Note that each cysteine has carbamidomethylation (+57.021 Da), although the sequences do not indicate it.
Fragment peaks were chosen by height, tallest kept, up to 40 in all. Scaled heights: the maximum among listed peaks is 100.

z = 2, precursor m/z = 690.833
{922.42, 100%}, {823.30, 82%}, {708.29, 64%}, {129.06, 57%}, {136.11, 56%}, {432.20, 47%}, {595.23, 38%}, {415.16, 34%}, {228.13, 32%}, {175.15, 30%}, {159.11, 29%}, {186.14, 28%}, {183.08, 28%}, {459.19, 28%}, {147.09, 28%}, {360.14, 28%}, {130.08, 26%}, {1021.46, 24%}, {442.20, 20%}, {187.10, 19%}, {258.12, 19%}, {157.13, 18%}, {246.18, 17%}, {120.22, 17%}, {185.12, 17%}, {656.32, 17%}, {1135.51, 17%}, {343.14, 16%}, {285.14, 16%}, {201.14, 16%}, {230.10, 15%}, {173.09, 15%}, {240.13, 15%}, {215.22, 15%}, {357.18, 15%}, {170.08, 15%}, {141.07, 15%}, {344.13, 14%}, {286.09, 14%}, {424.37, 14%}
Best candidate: SSANVVDLYPCR (confidence 0.99)
Intensity explained: 62%
Residues whose order the peaks leave open: S1-A3, P10-C11
Explained peaks: imm Y (136.11) | a2 (147.09) | y1-H2O or b2-H2O (157.13) | y1 (175.15) | b3-H2O (228.13) | b3 (246.18) | b4-NH3 (343.14) | b4 (360.14) | y3-NH3 (415.16) | y3 (432.20) | b5-NH3 (442.20) | b5 (459.19) | y4 (595.23) | b7-NH3 (656.32) | y5 (708.29) | y6 (823.30) | y7 (922.42) | y8 (1021.46) | y9 (1135.51)

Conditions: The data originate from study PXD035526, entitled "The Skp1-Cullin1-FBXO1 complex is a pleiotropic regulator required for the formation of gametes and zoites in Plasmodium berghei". The sample was prepared from Plasmodium berghei anka. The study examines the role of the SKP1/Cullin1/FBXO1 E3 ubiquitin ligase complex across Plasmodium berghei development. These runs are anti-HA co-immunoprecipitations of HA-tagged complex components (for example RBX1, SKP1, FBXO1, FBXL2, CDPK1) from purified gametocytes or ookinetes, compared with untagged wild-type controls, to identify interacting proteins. Recorded for this sample: strain: ANKA; extract: anti-HA co-immunoprecipitation. The fragment scans are low resolution (about ±0.5 m/z).